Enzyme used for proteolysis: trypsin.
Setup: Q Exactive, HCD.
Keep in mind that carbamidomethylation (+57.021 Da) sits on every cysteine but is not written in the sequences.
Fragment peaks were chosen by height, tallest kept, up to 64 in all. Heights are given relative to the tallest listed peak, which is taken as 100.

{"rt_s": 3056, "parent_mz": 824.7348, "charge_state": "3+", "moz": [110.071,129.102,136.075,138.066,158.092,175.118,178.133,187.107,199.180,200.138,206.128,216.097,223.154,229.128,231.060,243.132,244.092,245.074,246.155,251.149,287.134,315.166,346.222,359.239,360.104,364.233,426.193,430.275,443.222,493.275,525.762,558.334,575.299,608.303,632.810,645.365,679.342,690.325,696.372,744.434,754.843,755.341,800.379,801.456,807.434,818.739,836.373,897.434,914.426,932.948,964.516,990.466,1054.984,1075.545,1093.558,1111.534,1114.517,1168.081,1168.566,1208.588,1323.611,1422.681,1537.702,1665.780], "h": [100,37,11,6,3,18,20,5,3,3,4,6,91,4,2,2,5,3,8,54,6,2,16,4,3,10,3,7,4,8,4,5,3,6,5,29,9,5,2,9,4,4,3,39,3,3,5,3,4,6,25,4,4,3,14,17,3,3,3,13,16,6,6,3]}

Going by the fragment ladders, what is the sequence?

Neutral mass 2471.183 Da (precursor m/z 824.7348, 3+).

y-ion series, C-terminus onward, starting at 19.018 (water plus a proton):
y1 175.118: +156.100 = R
y2 246.155: +71.037 = A
y3 359.239: +113.084 = L/I
y4 430.275: +71.036 = A
y5 558.334: +128.059 = Q
y6 645.365: +87.031 = S
y7 744.434: +99.069 = V
y8 801.456: +57.022 = G
y9 964.516: +163.060 = Y
y10 1093.558: +129.042 = E
y11 1208.588: +115.030 = D
y12 1323.611: +115.023 = D
y13 1422.681: +99.070 = V
y14 1537.702: +115.021 = D
y15 1665.780: +128.078 = Q
Last y ion to whole peptide (MH+): 806.41 = a gap, left open

From the N-terminus, the b series, with one proton (1.007) as its origin:
b2 251.149: +250.142 = a gap, perhaps H + L/I
b3 364.233: +113.084 = L/I
b4 493.275: +129.042 = E
b5 608.303: +115.028 = maybe D
b6 679.342: +71.039 = A
b7 807.434: +128.092 = K

What the steps support is <250.142>LE<115.028>AKQDVDDEYGVSQALAR; they leave the rest open. L stands for leucine or isoleucine, which have the same mass.

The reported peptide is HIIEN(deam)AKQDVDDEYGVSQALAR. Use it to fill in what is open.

250.142: HI, 250.143 by calculation
115.028: N(deam), 115.027 by calculation
Calculated mass 2471.193 Da; observed 2471.183 Da.

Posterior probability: 0.99
Annotation:
m/z 110.071: immonium H
m/z 136.075: immonium Y
m/z 158.092: y1-NH3
m/z 175.118: y1
m/z 187.107: internal VS
m/z 200.138: internal AK
m/z 216.097: internal SQ
m/z 223.154: a2
m/z 229.128: y2-NH3
m/z 231.060: internal DD
m/z 243.132: internal IE
m/z 244.092: internal QD
m/z 245.074: internal EN(deam)
m/z 246.155: y2
m/z 251.149: b2
m/z 287.134: internal SQA
m/z 315.166: internal N(deam)AK
m/z 346.222: b3-H2O
m/z 359.239: y3
m/z 360.104: internal DDE
m/z 364.233: b3
m/z 430.275: y4
m/z 443.222: internal N(deam)AKQ
m/z 493.275: b4
m/z 525.762: b9++
m/z 558.334: y5
m/z 575.299: b10++
m/z 608.303: b5
m/z 632.810: b11++
m/z 645.365: y6
m/z 679.342: b6
m/z 690.325: b12++
m/z 744.434: y7
m/z 754.843: b13++
m/z 755.341: b13++ iso1
m/z 801.456: y8
m/z 807.434: b7
m/z 818.739: precursor-H2O+++
m/z 836.373: b14++
m/z 897.434: y16++
m/z 914.426: b16++
m/z 932.948: y17++
m/z 964.516: y9
m/z 990.466: y18++
m/z 1054.984: y19++
m/z 1075.545: y10-H2O
m/z 1093.558: y10
m/z 1111.534: y20++
m/z 1168.081: y21++
m/z 1208.588: y11
m/z 1323.611: y12
m/z 1422.681: y13
m/z 1537.702: y14
m/z 1665.780: y15